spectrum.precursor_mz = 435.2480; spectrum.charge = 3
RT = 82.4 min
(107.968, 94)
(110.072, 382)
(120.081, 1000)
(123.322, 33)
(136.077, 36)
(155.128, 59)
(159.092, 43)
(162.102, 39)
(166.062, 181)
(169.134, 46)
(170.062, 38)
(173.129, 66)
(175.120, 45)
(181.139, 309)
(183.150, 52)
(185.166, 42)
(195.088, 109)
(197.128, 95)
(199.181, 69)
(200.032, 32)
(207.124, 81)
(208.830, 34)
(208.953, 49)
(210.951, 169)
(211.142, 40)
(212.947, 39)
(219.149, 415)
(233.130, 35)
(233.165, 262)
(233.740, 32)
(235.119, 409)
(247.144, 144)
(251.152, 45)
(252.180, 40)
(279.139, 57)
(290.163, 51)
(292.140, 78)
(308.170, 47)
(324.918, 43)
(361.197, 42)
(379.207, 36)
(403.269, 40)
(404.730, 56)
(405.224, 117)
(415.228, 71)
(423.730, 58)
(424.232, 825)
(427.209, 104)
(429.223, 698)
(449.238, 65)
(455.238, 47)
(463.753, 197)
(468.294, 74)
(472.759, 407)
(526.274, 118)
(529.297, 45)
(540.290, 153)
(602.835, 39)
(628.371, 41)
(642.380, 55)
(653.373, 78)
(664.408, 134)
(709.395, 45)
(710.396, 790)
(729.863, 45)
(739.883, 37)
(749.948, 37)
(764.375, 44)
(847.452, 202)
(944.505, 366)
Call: VFIPHGLIMDR[Label:13C(6)] (99%)
Modified residues: a heavy SILAC label on R11
Elemental formula: C54[13C]6H96N16O14S
Precursor error: +0.6 ppm
Share of listed intensity explained: 66%
Cleavages seen: 9 of 10
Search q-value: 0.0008
Source protein: Hypoxanthine-guanine phosphoribosyltransferase (HPRT1, P00492)
Taxon: Homo sapiens
Observed mass: 1302.722 Da
Order not fixed by the main ion series: M9-D10
Assigned peaks:
- 110.072: Imm-H
- 120.081: Imm-F
- 181.139: y1
- 183.150: int(IP-CO)
- 195.088: int(HG)
- 207.124: int(PH-CO)
- 211.142: int(IP)
- 219.149: a2
- 235.119: int(PH)
- 247.144: b2
- 279.139: y2-NH3
- 292.140: int(PHG)
- 308.170: int(HGL)
- 405.224: int(IPHG)
- 415.228: y7-H2O 2+
- 424.232: y7 2+
- 427.209: y3
- 463.753: y8-H2O 2+
- 472.759: y8 2+
- 529.297: y9 2+
- 540.290: y4
- 602.835: y10 2+
- 653.373: y5
- 710.396: y6
- 847.452: y7
- 944.505: y8

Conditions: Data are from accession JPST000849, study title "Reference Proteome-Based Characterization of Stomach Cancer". Sample source (organism): Homo sapiens. Sample conditions: strain: SNU-1; material: cells; health: stomach cancer; fraction: fraction 7. Digestion enzyme: trypsin. Instrument and fragmentation method: Q Exactive, HCD.